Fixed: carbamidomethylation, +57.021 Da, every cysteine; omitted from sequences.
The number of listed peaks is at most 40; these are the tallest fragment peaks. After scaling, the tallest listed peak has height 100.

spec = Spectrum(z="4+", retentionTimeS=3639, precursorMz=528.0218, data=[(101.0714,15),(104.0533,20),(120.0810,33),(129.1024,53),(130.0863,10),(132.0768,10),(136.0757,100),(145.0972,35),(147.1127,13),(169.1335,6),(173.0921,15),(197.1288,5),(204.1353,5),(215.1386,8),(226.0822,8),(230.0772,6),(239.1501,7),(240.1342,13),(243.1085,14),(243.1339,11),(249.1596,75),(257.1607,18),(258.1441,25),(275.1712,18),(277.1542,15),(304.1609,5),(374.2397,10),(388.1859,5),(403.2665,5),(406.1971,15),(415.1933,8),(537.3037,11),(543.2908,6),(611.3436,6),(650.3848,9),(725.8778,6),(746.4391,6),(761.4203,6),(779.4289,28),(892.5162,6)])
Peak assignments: [(147.1127, "y1"), (275.1712, "y2"), (403.2665, "y3"), (746.4391, "y6"), (611.3436, "y10(2+)"), (725.8778, "y12(2+)"), (173.0921, "b2"), (415.1933, "b4"), (129.1024, "y1-H2O"), (130.0863, "y1-NH3"), (257.1607, "y2-H2O"), (258.1441, "y2-NH3"), (145.0972, "a2"), (101.0714, "immonium Q"), (104.0533, "immonium M"), (120.0810, "immonium F")]
Sequences that fit: {"TANQLMNDFAEKETLKQK": 0.90}
Formula: C90H149N25O31S
Bond coverage: 8 of 17
From protein: DNA repair protein RAD50 (RAD50, Q92878)
Location: 410-427
Protein's organism: Homo sapiens
Precursor neutral mass: 2108.058 Da
Order not fixed by the main ion series: T1-A2, N3-Q4, L5-M6, N7-D8, F9-K12, E13-L15

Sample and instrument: The sample under study is from Homo sapiens. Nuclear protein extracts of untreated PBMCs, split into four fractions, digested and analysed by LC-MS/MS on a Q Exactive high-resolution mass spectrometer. Recorded for this sample: material: peripheral blood mononuclear cells; treatment: untreated control; extract: nuclear proteins; method: Q Exactive LC-MS/MS. The proteins were cleaved with trypsin. Spectra were acquired by HCD fragmentation.